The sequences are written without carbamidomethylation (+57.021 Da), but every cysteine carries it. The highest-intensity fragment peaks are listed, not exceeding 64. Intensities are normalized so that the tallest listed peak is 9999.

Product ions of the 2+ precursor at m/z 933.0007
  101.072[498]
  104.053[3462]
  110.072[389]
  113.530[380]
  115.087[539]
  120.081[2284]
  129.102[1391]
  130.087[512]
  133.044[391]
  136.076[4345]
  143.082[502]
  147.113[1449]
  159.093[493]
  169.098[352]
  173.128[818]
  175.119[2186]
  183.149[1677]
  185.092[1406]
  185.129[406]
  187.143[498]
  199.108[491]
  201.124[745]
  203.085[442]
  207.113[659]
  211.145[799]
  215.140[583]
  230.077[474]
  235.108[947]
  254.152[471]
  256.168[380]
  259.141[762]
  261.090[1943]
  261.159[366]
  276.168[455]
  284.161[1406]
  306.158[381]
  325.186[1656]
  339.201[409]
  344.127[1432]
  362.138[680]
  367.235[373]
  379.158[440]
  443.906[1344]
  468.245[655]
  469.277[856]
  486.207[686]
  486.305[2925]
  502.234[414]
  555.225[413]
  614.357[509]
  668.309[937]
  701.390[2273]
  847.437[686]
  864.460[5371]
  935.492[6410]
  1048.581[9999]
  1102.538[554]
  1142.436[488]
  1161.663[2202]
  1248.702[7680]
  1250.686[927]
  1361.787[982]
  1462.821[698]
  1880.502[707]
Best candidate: AAMETLSIIAYSQPITR
Estimated confidence: 99%
Modified residues: none | Calculated mass: 1863.9764 Da | Precursor error: +5.6 ppm | Bonds covered: 13 of 16 | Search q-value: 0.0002 | Source protein: Segregation and condensation protein B (HMPREF9195_01527, A0AA87NTU7) | Protein positions: 89-105 | Neutral mass: 1863.987 Da
Fragment ions: 101.072: Q immonium | 104.053: M immonium | 115.087: a2 | 136.076: Y immonium | 143.082: b2 | 173.128: int. LS-CO | 175.119: y1 | 183.149: int. PI-CO | 185.129: int. IA | 187.143: int. TL-CO | 201.124: int. LS | 203.085: int. AM | 207.113: int. AY-CO | 211.145: int. PI | 215.140: int. TL | 235.108: int. AY | 259.141: y2-NH3 | 261.090: int. ME | 276.168: y2 | 339.201: int. QPI | 344.127: int. MET-H2O | 362.138: int. MET | 468.245: y8++ | 469.277: y4-NH3 | 486.207: b5-H2O | 486.305: y4 | 614.357: y5 | 701.390: y6 | 847.437: y7-NH3 | 864.460: y7 | 935.492: y8 | 1048.581: y9 | 1161.663: y10 | 1248.702: y11 | 1361.787: y12 | 1462.821: y13

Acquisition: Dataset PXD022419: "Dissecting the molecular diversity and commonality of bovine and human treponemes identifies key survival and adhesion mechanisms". Digestion was done with trypsin. Tandem mass spectra were obtained on Q Exactive.